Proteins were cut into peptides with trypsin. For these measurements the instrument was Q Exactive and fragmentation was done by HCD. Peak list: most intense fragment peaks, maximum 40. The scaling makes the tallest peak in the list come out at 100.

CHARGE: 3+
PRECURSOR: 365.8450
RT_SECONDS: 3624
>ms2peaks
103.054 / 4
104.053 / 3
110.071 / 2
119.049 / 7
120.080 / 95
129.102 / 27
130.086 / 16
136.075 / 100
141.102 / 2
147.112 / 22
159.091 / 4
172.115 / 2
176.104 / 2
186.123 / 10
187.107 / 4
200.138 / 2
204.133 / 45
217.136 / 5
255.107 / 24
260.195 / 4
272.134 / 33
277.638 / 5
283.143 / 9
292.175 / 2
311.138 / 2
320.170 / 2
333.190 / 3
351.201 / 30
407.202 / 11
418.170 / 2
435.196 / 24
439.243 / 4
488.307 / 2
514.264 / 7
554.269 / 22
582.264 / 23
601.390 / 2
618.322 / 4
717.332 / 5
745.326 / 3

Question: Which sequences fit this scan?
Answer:
1. DRYFYFGK - confident

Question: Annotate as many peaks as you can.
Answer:
147.112,y(1)
204.133,y(2)
351.201,y(3)
176.104,y(3)++
514.264,y(4)
272.134,b(2)
435.196,b(3)
582.264,b(4)
745.326,b(5)
129.102,y(1)-H2O
130.086,y(1)-NH3
186.123,y(2)-H2O
187.107,y(2)-NH3
333.190,y(3)-H2O
255.107,b(2)-NH3
418.170,b(3)-NH3
407.202,a(3)
554.269,a(4)
717.332,a(5)
283.143,YF-CO internal
292.175,RY-CO internal
311.138,YF internal
320.170,RY internal
120.080,F immonium
136.075,Y immonium

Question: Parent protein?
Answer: Pancreatic adenocarcinoma up-regulated factor (ZG16B, Q96DA0, Homo sapiens), residues 104 to 111.

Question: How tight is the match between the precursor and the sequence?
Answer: The error is -4.9 ppm, given a calculated m/z of 365.8468.

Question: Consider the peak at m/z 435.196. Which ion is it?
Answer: For m/z 435.196, the assignment is b(3): the first 3 residues (DRY), charge 1+.

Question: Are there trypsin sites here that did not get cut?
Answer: The enzyme failed to cut after R2, giving a count of 1.